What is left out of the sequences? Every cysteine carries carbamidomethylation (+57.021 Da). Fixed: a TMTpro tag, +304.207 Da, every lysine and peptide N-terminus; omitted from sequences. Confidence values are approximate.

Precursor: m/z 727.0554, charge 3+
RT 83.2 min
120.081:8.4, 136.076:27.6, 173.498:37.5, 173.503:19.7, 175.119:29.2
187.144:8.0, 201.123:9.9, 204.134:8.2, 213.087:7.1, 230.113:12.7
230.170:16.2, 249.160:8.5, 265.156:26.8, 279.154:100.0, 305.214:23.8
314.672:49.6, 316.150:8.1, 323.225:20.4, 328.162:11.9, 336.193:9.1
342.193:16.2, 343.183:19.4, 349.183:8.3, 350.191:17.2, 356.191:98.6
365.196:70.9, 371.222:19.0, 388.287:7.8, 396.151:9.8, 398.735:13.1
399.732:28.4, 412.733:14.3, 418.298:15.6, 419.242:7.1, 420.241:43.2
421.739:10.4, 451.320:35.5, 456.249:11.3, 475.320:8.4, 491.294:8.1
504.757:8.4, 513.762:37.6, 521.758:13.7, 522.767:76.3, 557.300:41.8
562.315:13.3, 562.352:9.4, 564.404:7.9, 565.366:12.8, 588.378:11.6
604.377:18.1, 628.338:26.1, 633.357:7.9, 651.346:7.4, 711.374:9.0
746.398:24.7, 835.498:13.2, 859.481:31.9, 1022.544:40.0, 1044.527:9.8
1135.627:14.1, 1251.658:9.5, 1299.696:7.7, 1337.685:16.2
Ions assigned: y1 = 175.119, y3 = 419.242, y6 = 746.398, y7 = 859.481, y8 = 1022.544, y9 = 1135.627, y11 = 1337.685, b1 = 420.241, b2 = 557.300, b2 2+ = 279.154, b3 = 628.338, b3 2+ = 314.672, b4 2+ = 365.196, b5 2+ = 421.739, b7 = 1044.527, b7 2+ = 522.767, b4-H2O = 711.374, b4-H2O 2+ = 356.191, b5-H2O 2+ = 412.733, b6-H2O 2+ = 456.249, b7-H2O 2+ = 513.762, internal LS = 201.123, internal LSD = 316.150, internal NNV = 328.162, imm(Y) = 136.076, whole tag = 305.214
Matches:
* DHATLSDIYLNNVIMR: confident, 99%
Calculated monoisotopic mass: 2178.1428 Da; Precursor error: +0.7 ppm; Residues whose order the peaks leave open: S6-D7, N11-V13, I14-M15

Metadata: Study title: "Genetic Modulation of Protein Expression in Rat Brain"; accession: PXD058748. The biological material was derived from Rattus norvegicus. Conditions of this sample: material: whole brain. The protease used was trypsin. The mass spectrometer used was Orbitrap Fusion, with HCD as the fragmentation method.